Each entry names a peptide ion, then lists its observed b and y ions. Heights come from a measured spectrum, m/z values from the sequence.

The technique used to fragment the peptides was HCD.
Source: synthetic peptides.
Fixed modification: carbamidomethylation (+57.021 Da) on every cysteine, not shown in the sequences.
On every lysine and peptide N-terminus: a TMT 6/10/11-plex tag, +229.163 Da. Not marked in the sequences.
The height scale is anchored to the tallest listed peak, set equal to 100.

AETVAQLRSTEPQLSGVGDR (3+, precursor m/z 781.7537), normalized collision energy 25
```text
- 175.119=67% y1
- 708.388=100% b11++
- 928.485=33% y9
- 1085.071=67% b19++
```

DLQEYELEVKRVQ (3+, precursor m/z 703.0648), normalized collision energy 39
```text
- 147.076=19% y1
- 246.145=6% y2
- 345.197=100% b1
- 380.256=3% y4++
- 402.246=12% y3
- 429.790=23% y5++
- 458.281=40% b2
- 494.311=3% y6++
- 550.853=37% y7++
- 586.340=47% b3
- 615.374=5% y8++
- 696.906=16% y9++
- 715.382=75% b4
- 759.504=4% y4
- 761.427=7% y10++
- 825.457=9% y11++
- 853.474=10% b10++
- 858.572=8% y5
- 878.446=21% b5
- 881.999=19% y12++
- 987.615=8% y6
- 1007.488=33% b6
- 1100.699=7% y7
- 1120.572=7% b7
- 1229.741=6% y8
- 1249.615=9% b8
- 1348.683=3% b9
- 1392.805=5% y9
- 1521.847=4% y10
```

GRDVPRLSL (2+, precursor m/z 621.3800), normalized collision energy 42
```text
- 132.102=13% y1
- 219.134=34% y2
- 287.192=11% b1
- 329.198=8% b4++
- 377.724=8% b5++
- 443.293=25% b2
- 455.775=66% b6++
- 488.319=6% y4
- 512.317=11% b7++
- 555.833=45% b8++
- 558.320=85% b3
- 585.372=42% y5
- 657.388=11% b4
- 684.440=100% y6
- 754.441=11% b5
- 799.467=17% y7
```

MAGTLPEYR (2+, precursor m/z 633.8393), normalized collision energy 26
```text
- 175.119=19% y1
- 338.182=100% y2
- 339.184=15% y5++
- 361.211=17% b1
- 432.248=9% b2
- 489.269=4% b3
- 564.278=7% y4
- 590.317=11% b4
- 677.362=1% y5
- 703.401=38% b5
- 778.409=2% y6
- 800.454=1% b6
- 835.431=10% y7
- 906.468=19% y8
- 929.496=73% b7
- 1092.560=8% b8
```

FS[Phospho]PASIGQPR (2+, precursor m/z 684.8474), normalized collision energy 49
```text
- 175.119=97% y1
- 272.172=100% y2
- 377.239=92% b1
- 400.230=9% y3
- 457.252=32% y4
- 544.237=9% b2
- 570.336=14% y5
- 657.368=13% y6
- 712.327=3% b4
- 728.405=8% y7
- 825.458=37% y8
```

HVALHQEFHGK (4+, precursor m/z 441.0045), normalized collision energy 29
```text
- 184.118=5% b1++
- 233.652=17% b2++
- 269.171=18% b3++
- 285.682=29% y3++
- 305.850=2% b6+++
- 325.713=3% b4++
- 348.864=4% b7+++
- 359.216=15% y4++
- 367.229=57% b1
- 371.200=38% y7+++
- 376.276=12% y1
- 394.242=12% b5++
- 408.894=7% y8+++
- 423.737=4% y5++
- 432.573=5% y9+++
- 433.297=100% y2
- 443.574=4% b9+++
- 458.272=17% b6++
- 465.596=2% y10+++
- 466.298=25% b2
- 487.766=20% y6++
- 522.793=42% b7++
- 537.335=55% b3
- 556.296=53% y7++
- 570.356=21% y3
- 596.327=19% b8++
- 612.838=17% y8++
- 648.357=12% y9++
- 650.419=36% b4
- 697.891=4% y10++
- 717.424=11% y4
- 787.478=6% b5
- 846.467=11% y5
- 974.526=4% y6
```

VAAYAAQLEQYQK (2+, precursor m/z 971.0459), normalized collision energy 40
```text
- 329.239=85% b1
- 376.276=66% y1
- 400.276=99% b2
- 471.313=100% b3
- 504.334=42% y2
- 634.376=69% b4
- 667.398=43% y3
- 705.413=71% b5
- 776.450=35% b6
- 795.456=14% y4
- 904.509=30% b7
- 924.499=11% y5
- 1017.593=8% b8
- 1037.583=7% y6
- 1146.636=9% b9
- 1165.641=3% y7
- 1236.679=4% y8
- 1274.694=3% b10
- 1307.716=3% y9
- 1470.779=1% y10
```

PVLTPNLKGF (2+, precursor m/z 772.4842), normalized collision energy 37
```text
- 166.086=5% y1
- 327.223=4% b1
- 426.291=62% b2
- 539.375=63% b3
- 580.366=26% y3
- 640.423=65% b4
- 661.434=22% b8++
- 689.945=10% b9++
- 693.450=14% y4
- 807.493=9% y5
- 851.519=11% b6
- 904.545=100% y6
- 964.603=9% b7
- 1005.593=29% y7
- 1118.677=22% y8
- 1217.745=6% y9
```

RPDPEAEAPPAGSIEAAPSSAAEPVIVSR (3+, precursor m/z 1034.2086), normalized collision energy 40
```text
- 175.119=13% y1
- 262.151=3% y2
- 299.679=24% b3++
- 361.219=7% y3
- 386.271=17% b1
- 412.727=4% b5++
- 448.245=4% b6++
- 474.303=5% y4
- 483.324=2% b2
- 512.767=17% b7++
- 548.285=23% b8++
- 596.812=23% b9++
- 598.351=100% b3
- 645.338=2% b10++
- 670.425=48% y6
- 680.857=5% b11++
- 709.367=9% b12++
- 752.883=13% b13++
- 799.467=6% y7
- 809.425=3% b14++
- 824.446=7% b5
- 870.504=11% y8
- 873.947=5% b15++
- 895.484=5% b6
- 909.465=2% b16++
- 941.541=10% y9
- 1024.526=31% b7
- 1028.573=9% y10
- 1095.563=34% b8
- 1115.605=12% y11
- 1212.658=52% y12
- 1283.695=12% y13
- 1354.733=9% y14
- 1417.727=3% b12
- 1483.775=7% y15
- 1504.759=5% b13
- 1596.859=2% y16
- 1746.886=2% b15
```

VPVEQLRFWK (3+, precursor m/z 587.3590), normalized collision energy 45
```text
- 329.239=100% b1
- 376.276=53% y1
- 426.291=9% b2
- 433.266=2% y4++
- 489.808=2% y5++
- 525.360=33% b3
- 553.837=9% y6++
- 562.355=40% y2
- 618.359=4% y7++
- 654.402=29% b4
- 667.893=3% y8++
- 709.423=37% y3
- 716.419=43% y9++
- 782.461=14% b5
- 865.525=2% y4
- 895.545=4% b6
- 1106.667=2% y6
- 1235.710=4% y7
- 1334.778=2% y8
- 1431.831=8% y9
```

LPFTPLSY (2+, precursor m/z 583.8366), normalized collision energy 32
```text
- 182.081=22% y1
- 269.113=30% y2
- 343.254=30% b1
- 440.307=2% b2
- 479.250=10% y4
- 587.375=20% b3
- 688.423=100% b4
- 898.560=31% b6
- 985.592=7% b7
```

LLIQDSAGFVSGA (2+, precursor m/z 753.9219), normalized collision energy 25
```text
- 147.076=9% y2
- 234.108=37% y3
- 333.177=21% y4
- 343.254=3% b1
- 456.338=10% b2
- 480.245=2% y5
- 537.267=3% y6
- 569.422=16% b3
- 697.481=16% b4
- 812.508=15% b5
- 899.540=10% b6
- 970.577=28% b7
- 1027.599=100% b8
- 1174.667=56% b9
- 1273.735=25% b10
```

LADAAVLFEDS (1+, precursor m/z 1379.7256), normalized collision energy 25
```text
- 343.254=9% b1
- 414.291=10% b2
- 529.318=52% b3
- 600.355=20% b4
- 610.272=1% y5
- 671.393=50% b5
- 770.461=100% b6
- 883.545=86% b7
- 1030.613=43% b8
- 1159.656=33% b9
- 1274.683=41% b10
```